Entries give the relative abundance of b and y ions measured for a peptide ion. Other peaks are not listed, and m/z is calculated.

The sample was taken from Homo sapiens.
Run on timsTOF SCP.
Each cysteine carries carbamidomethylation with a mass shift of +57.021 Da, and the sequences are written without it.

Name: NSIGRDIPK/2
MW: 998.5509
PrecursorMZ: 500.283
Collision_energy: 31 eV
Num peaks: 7
244.166 52 y2
528.289 58 b5
643.316 100 b6
685.399 61 y6
756.400 82 b7
798.483 45 y7
885.515 70 y8

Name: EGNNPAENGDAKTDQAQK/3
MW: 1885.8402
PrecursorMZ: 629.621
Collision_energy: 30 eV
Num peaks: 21
301.114 78 b3
346.208 46 y3
415.157 95 b4
445.241 57 y8 2+
474.267 30 y4
502.754 96 y9 2+
531.265 91 y10 2+
583.247 56 b6
588.286 72 y11 2+
589.294 41 y5
652.807 62 y12 2+
688.326 12 y13 2+
690.342 67 y6
712.290 49 b7
736.852 100 y14 2+
793.874 47 y15 2+
818.437 45 y7
826.333 76 b8
889.474 31 y8
1004.501 31 y9
1061.522 68 y10

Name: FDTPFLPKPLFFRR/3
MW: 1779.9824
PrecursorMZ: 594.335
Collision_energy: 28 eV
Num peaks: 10
263.103 57 b2
364.150 58 b3
418.250 20 y6 2+
530.824 92 y8 2+
587.366 100 y9 2+
660.901 54 y10 2+
709.427 13 y11 2+
759.951 13 y12 2+
817.464 22 y13 2+
818.408 45 b7

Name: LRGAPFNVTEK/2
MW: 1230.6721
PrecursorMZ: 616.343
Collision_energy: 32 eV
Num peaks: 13
276.155 73 y2
327.214 72 b3
377.203 77 y3
398.251 80 b4
476.271 41 y4
590.314 56 y5
642.372 42 b6
737.383 66 y6
756.415 100 b7
855.484 61 b8
956.531 46 b9
962.494 50 y9
1085.574 40 b10

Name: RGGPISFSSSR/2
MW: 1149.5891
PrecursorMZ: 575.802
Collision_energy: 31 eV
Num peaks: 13
271.151 33 b3
436.215 47 y4
481.288 100 b5
568.320 48 b6
583.283 52 y5
670.315 37 y6
715.389 24 b7
783.400 81 y7
802.421 26 b8
880.452 53 y8
937.474 28 y9
976.485 36 b10
994.495 49 y10

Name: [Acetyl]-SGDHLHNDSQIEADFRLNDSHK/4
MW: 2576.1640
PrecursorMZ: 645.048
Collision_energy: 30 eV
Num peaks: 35
284.172 13 y2
302.098 6 b3
345.154 15 b6 2+
371.204 9 y3
402.175 13 b7 2+
439.157 15 b4
459.689 89 b8 2+
486.231 1 y4
503.205 39 b9 2+
508.767 100 y8 2+
552.241 20 b5
566.281 10 y9 2+
567.234 69 b10 2+
600.274 7 y5
601.799 20 y10 2+
623.776 6 b11 2+
666.321 51 y11 2+
688.297 26 b12 2+
689.300 27 b6
722.863 66 y12 2+
723.816 17 b13 2+
781.329 41 b14 2+
786.892 10 y13 2+
803.343 13 b7
830.408 21 y14 2+
869.459 7 y7
887.921 11 y15 2+
918.370 12 b8
944.943 11 y16 2+
1005.402 11 b9
1013.472 8 y17 2+
1016.527 13 y8
1103.991 11 b19 2+
1133.461 8 b10
1147.507 17 b20 2+

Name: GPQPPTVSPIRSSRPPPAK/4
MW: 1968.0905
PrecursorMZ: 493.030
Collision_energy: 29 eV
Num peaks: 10
412.255 96 y4
498.291 86 y9 2+
509.308 47 y5
578.293 81 b6
646.875 62 y12 2+
696.410 100 y13 2+
746.933 98 y14 2+
752.441 50 y7
795.460 81 y15 2+
839.473 62 y8

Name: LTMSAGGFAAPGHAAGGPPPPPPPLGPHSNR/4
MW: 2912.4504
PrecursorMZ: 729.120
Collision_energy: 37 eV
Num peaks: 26
433.212 76 b4
439.236 100 y8 2+
513.253 44 y4
536.288 78 y10 2+
561.270 14 b6
584.815 67 y11 2+
610.306 22 y5
633.341 50 y12 2+
635.306 61 b14 2+
670.824 82 b15 2+
681.867 67 y13 2+
727.846 86 b17 2+
730.394 35 y14 2+
787.415 29 y16 2+
822.934 88 y17 2+
836.397 63 b9
877.464 31 y8
907.434 52 b10
926.982 58 y19 2+
974.517 27 y9
1004.019 54 y21 2+
1004.487 49 b11
1061.508 30 b12
1071.569 42 y10
1152.583 31 b26 2+
1168.622 64 y11

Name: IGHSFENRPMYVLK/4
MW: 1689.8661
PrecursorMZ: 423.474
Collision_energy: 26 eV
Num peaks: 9
260.197 25 y2
308.172 63 b3
471.233 58 b8 2+
510.787 100 y8 2+
519.759 79 b9 2+
575.308 91 y9 2+
585.280 76 b10 2+
692.358 71 y11 2+
716.346 93 b12 2+

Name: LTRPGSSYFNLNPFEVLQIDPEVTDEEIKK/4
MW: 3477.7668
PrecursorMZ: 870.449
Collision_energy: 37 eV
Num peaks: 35
275.208 19 y2
371.240 32 b3
431.725 24 b8 2+
481.264 13 y8 2+
505.259 32 b9 2+
517.334 13 y4
562.280 100 b10 2+
594.311 17 y10 2+
618.822 93 b11 2+
646.377 20 y5
675.844 46 b12 2+
699.378 28 b7
708.367 20 y12 2+
724.370 27 b13 2+
761.404 13 y6
772.396 22 y13 2+
797.904 45 b14 2+
828.938 26 y14 2+
862.426 50 b15 2+
862.442 45 b8
862.452 21 y7
878.472 29 y15 2+
911.960 17 b16 2+
942.994 30 y16 2+
961.520 23 y8
1009.510 24 b9
1016.528 17 y17 2+
1065.054 49 y18 2+
1090.563 13 y9
1122.076 27 y19 2+
1123.553 19 b10
1187.615 26 y10
1236.637 11 b11
1302.642 23 y11
1543.785 3 y13

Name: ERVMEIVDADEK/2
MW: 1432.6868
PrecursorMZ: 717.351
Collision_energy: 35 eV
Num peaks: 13
276.155 69 y2
286.151 96 b2
391.182 51 y3
462.219 100 y4
516.260 39 b4
577.246 51 y5
645.302 85 b5
676.315 9 y6
758.387 68 b6
857.455 56 b7
972.482 74 b8
1043.519 48 b9
1158.546 46 b10

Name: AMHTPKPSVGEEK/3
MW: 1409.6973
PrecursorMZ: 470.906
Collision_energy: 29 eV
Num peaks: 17
276.155 35 y2
333.673 55 b6 2+
340.144 80 b3
373.190 96 y7 2+
382.200 43 b7 2+
405.198 51 y3
441.191 53 b4
462.219 93 y4
475.250 67 b9 2+
536.288 61 y10 2+
538.244 25 b5
561.288 100 y5
604.817 90 y11 2+
648.320 46 y6
666.339 49 b6
745.373 60 y7
970.520 62 y9

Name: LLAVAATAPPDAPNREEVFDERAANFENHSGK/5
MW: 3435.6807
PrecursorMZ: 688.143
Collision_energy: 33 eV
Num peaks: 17
227.175 33 b2
291.166 41 y3
298.213 100 b3
397.281 35 b4
409.693 64 y7 2+
428.225 34 y4
468.318 50 b5
539.355 25 b6
542.268 62 y5
640.403 39 b7
671.311 30 y6
680.324 12 y12 2+
711.440 50 b8
818.379 42 y7
860.906 52 y15 2+
925.427 75 y16 2+
989.948 23 y17 2+

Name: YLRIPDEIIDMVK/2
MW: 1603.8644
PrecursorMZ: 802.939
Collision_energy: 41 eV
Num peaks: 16
246.181 27 y2
377.222 39 y3
433.256 31 b3
492.249 22 y4
546.340 100 b4
643.393 32 b5
718.417 33 y6
758.420 26 b6
847.459 29 y7
887.462 43 b7
1000.546 30 b8
1059.539 26 y9
1113.630 12 b9
1228.657 18 b10
1359.698 25 b11
1458.766 26 b12